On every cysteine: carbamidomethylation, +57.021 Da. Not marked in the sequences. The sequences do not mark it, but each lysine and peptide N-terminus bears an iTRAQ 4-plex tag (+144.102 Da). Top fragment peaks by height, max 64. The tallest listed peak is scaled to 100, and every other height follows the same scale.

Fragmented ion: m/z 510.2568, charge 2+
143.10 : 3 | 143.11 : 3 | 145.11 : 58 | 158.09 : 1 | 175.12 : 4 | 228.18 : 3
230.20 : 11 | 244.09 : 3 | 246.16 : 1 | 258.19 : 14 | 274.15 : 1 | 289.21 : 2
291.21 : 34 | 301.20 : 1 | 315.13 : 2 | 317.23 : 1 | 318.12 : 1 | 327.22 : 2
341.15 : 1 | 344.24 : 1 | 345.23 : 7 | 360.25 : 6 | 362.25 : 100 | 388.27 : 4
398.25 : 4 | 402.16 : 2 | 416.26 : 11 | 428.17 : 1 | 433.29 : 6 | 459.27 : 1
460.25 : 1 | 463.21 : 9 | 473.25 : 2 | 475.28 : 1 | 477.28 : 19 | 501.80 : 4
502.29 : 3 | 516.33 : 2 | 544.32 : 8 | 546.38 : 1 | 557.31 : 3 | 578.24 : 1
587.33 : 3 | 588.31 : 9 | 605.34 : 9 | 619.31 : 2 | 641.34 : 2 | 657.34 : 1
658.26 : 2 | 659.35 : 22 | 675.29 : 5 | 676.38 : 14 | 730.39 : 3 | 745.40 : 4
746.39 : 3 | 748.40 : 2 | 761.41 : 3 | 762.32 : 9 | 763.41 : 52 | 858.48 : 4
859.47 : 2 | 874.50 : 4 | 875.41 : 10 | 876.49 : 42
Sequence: LSPDQCR
ID confidence: 90%
Mods: only the fixed ones
Chemical formula: C38[13C]3H70N13[15N]O14S
Calculated monoisotopic mass: 1018.4988 Da
Error: +0.3 ppm
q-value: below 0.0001
Source protein: Acylamino-acid-releasing enzyme (Apeh, Q8R146)
Residues: 307-313
Residues whose order the peaks leave open: Q5-C6
Annotation:
175.12	y(1)
463.21	y(3)
578.24	y(4)
675.29	y(5)
762.32	y(6)
258.19	b(1)
345.23	b(2)
557.31	b(4)
158.09	y(1)-NH3
318.12	y(2)-NH3
658.26	y(5)-NH3
327.22	b(2)-H2O
230.20	a(1)
317.23	a(2)
145.11	cleaved tag

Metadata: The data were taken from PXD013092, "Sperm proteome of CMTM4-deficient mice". This sample is of Mus musculus origin. Sample details: material: sperm; itraq mix: Cmtm4 knockout and wild type. Proteins were proteolysed with trypsin. Which instrument? Q Exactive.